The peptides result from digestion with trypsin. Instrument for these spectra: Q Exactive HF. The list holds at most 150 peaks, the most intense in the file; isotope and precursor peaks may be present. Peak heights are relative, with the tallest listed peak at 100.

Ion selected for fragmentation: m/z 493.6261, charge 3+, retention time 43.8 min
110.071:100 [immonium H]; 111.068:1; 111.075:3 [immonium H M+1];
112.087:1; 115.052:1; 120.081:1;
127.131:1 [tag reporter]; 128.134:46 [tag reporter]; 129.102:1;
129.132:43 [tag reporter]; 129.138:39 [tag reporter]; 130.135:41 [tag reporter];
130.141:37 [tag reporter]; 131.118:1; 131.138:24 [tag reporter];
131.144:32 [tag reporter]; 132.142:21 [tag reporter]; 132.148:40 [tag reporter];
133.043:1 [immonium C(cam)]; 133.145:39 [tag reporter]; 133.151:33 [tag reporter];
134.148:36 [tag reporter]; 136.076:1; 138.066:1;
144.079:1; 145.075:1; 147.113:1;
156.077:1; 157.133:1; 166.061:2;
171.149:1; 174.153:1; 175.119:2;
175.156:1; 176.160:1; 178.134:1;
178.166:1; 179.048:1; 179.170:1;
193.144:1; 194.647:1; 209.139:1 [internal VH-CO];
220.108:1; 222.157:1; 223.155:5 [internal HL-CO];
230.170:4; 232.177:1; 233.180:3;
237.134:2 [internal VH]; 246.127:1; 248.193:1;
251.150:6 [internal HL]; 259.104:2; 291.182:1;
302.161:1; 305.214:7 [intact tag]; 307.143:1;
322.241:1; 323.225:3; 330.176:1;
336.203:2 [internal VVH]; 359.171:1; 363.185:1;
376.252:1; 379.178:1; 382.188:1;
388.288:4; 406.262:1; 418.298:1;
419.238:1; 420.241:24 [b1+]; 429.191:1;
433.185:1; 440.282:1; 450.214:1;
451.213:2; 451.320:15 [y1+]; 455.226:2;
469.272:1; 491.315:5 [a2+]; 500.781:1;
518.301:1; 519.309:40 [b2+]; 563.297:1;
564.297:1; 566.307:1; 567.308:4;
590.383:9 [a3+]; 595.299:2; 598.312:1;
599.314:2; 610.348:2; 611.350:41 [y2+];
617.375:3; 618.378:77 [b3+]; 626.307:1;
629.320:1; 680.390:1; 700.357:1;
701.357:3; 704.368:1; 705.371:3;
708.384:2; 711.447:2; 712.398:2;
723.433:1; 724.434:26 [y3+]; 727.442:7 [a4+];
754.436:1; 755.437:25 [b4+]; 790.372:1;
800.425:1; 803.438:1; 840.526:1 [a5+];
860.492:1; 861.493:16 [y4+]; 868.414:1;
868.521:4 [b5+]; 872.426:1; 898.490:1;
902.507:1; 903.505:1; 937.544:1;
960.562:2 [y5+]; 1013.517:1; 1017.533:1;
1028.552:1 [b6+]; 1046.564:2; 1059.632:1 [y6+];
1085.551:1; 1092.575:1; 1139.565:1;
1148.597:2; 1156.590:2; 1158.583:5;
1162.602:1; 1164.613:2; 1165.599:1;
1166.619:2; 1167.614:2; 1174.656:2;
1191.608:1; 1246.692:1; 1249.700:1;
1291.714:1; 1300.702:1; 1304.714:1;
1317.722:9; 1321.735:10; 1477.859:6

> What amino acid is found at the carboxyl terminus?
K = lysine.

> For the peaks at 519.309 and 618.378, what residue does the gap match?
Observed difference: 99.069. Matching residue: valine (V). Residue mass: 99.068.

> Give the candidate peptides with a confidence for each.
(tmtpro)-DVVHLC(cam)K(tmtpro)
Match probability: 0.99